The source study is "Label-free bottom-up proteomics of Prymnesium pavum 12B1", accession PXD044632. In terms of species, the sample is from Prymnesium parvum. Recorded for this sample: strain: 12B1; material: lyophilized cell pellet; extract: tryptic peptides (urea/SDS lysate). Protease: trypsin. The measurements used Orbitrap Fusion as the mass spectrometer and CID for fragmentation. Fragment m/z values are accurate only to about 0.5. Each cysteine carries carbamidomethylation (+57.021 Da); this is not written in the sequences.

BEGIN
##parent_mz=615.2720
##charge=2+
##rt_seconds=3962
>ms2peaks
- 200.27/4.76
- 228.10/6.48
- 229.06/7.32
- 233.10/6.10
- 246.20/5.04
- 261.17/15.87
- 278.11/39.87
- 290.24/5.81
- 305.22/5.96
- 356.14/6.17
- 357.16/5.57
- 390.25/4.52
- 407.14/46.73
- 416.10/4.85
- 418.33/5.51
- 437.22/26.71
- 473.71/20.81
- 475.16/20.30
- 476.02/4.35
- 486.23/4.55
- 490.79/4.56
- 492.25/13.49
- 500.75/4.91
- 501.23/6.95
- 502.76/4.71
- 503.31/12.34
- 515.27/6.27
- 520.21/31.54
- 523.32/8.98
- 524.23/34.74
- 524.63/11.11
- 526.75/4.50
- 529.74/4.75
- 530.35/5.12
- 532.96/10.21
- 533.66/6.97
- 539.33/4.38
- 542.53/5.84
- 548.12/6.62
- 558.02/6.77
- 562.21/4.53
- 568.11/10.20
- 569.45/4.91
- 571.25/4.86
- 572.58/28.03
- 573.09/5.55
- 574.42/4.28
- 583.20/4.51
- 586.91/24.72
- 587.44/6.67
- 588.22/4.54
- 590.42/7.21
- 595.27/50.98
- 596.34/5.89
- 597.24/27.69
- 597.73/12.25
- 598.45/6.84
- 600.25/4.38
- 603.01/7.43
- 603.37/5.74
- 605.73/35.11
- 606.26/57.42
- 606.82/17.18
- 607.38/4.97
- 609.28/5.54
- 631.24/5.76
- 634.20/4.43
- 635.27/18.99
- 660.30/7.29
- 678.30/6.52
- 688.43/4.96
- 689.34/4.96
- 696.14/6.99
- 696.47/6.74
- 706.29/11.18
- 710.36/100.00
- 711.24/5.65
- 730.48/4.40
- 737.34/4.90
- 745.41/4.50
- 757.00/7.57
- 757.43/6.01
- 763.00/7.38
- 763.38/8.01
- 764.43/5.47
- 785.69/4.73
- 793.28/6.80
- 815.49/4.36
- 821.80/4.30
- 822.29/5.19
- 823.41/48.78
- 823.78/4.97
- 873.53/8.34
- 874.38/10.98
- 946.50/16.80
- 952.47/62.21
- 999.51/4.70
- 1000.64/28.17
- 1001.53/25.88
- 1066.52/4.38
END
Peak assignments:
- b2-NH3, 261.17
- b2, 278.11
- y2, 290.24
- b3, 407.14
- y3, 437.22
- a4, 492.25
- b4-NH3, 503.31
- b4, 520.21
- y4, 524.23
- y5, 595.27
- y5 iso1, 596.34
- prec-H2O^2, 606.26
- b5, 635.27
- b6-NH3, 689.34
- b6, 706.29
- y6, 710.36
- y6 iso1, 711.24
- b7, 793.28
- y7, 823.41
- y8, 952.47
- y9, 1066.52
Putative peptide: YNELDASFDR
Assignment confidence: 99%
Formula: C53H76N14O20
Precursor error: -5.4 ppm
Matched intensity: 48%
Source protein: Coatomer subunit epsilon (AB1Y20_017962, A0AB34JQQ5)
Species: Prymnesium parvum
Measured neutral mass: 1228.529 Da
Order not fixed by the main ion series: D9-R10